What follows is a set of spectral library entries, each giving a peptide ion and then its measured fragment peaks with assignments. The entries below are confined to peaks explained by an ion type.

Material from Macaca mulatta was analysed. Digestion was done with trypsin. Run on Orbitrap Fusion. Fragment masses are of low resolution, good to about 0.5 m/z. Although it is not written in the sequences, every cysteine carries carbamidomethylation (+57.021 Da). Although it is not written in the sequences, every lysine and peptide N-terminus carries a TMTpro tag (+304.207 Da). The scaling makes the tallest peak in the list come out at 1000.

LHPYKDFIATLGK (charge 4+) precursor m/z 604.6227
```
(451.29,188) = y1
(508.37,1000) = y2
(509.36,201) = y2 iso1
(542.01,536) = b8^3
(555.41,271) = b2
(556.35,97) = b2 iso1
(565.70,452) = b9^3
(585.04,83) = y8^2
(621.51,543) = y3
(637.09,609) = b11^3
(722.54,153) = y4
(793.56,133) = y5
(794.40,52) = y5 iso1
(812.07,123) = b8^2
(1053.79,131) = y7
```
Assignment confidence: high, 98%

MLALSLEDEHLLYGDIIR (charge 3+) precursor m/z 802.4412
```
(401.33,170) = y3
(573.34,133) = y5
(620.47,156) = b3
(722.39,789) = b10^2
(733.47,266) = b4
(736.30,330) = y6
(779.42,467) = b11^2
(835.84,544) = b12^2
(836.58,391) = y14^2
(849.45,1000) = y7
(850.39,404) = y7 iso1
(917.38,240) = b13^2
(962.51,293) = y8
(1003.03,155) = b15^2
(1116.58,252) = b17^2
(1177.54,143) = b8
(1306.54,178) = b9
```
Assignment confidence: high, 99%

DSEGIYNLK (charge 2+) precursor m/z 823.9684
```
(420.24,390) = b1
(451.33,746) = y1
(564.35,402) = y2
(636.29,488) = b3
(678.40,588) = y3
(806.42,732) = b5
(807.36,343) = b5 iso1
(814.86,462) = parent-H2O^2
(841.44,1000) = y4
(842.37,254) = y4 iso1
(969.44,406) = b6
(1011.54,582) = y6
(1012.65,248) = y6 iso1
(1083.46,349) = b7
(1196.63,978) = b8
(1227.61,957) = y8
```
Assignment confidence: high, 99%